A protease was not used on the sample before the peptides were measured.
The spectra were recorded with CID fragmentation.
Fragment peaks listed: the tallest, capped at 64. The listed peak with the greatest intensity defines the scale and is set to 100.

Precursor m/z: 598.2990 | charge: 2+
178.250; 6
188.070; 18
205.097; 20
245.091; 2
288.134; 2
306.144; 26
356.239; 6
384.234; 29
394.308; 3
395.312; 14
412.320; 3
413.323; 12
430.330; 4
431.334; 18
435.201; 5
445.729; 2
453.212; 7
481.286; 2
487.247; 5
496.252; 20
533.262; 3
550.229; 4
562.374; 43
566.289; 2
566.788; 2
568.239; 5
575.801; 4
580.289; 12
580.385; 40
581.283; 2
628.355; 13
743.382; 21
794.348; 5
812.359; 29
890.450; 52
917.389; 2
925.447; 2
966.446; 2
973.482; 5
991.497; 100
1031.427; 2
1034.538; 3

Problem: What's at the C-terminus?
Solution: That is tryptophan (W).

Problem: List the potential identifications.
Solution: {"RNLPFDFTW": "almost certain"}

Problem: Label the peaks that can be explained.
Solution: 205.097 -> y1, 288.134 -> y2-H2O, 306.144 -> y2, 356.239 -> a3, 384.234 -> b3, 435.201 -> y3-H2O, 445.729 -> b7 2+, 453.212 -> y3, 481.286 -> b4, 487.247 -> b8-H2O 2+, 496.252 -> b8 2+, 550.229 -> y4-H2O, 568.239 -> y4, 628.355 -> b5, 743.382 -> b6, 794.348 -> y6-H2O, 812.359 -> y6, 890.450 -> b7, 925.447 -> y7, 973.482 -> b8-H2O, 991.497 -> b8

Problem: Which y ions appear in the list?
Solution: y1, y2, y3, y4, y6 and y7.

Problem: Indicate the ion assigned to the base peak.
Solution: Ion b8 is the peak at m/z 991.497: the first 8 residues (RNLPFDFT), charge 1+.

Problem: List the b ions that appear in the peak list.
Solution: b3, b4, b5, b6, b7 and b8.